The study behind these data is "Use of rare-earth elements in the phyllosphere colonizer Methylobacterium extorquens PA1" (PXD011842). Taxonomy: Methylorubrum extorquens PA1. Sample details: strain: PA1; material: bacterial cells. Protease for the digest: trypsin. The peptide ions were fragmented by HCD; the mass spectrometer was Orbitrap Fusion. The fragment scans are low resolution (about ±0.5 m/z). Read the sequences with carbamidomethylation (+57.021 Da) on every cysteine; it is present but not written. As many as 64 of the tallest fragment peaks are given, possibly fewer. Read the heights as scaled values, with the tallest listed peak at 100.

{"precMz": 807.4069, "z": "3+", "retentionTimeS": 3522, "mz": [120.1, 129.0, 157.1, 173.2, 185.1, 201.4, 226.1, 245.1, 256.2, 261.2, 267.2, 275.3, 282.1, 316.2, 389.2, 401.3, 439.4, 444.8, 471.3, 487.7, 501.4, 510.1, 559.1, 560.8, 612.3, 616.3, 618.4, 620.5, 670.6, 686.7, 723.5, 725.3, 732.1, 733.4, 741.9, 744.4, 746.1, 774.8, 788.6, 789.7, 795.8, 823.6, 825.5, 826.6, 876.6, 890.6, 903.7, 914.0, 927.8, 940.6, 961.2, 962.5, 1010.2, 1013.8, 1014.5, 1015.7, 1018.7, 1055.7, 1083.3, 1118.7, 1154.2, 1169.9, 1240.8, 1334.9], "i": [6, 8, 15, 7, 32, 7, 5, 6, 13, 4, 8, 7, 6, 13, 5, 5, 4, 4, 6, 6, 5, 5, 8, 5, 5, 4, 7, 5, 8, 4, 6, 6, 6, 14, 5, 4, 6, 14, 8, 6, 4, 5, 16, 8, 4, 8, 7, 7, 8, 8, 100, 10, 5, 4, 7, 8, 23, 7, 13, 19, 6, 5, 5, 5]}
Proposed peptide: LAAEDPSFRVSTDQESGQTILR - 90%
Modified residues: none
Elemental formula: C102H166N30O38
Bond coverage: 6 of 21
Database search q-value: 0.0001
Protein match: Elongation factor G (fusA, A9W4P8)
Species: Methylorubrum extorquens
Order not fixed by the main ion series: P6-T19, I20-R22
Fragment annotation: immonium F (120.1), a2 or y1-H2O (157.1), b2 (185.1), y3 2+ (201.4), b3 (256.2), y3 (401.3), y5-H2O (612.3), y6-NH3 (670.6), y17 2+ (961.2), y9-NH3 (1014.5), y18 2+ (1018.7), y19 2+ (1083.3), y20 2+ (1118.7), y21 2+ (1154.2)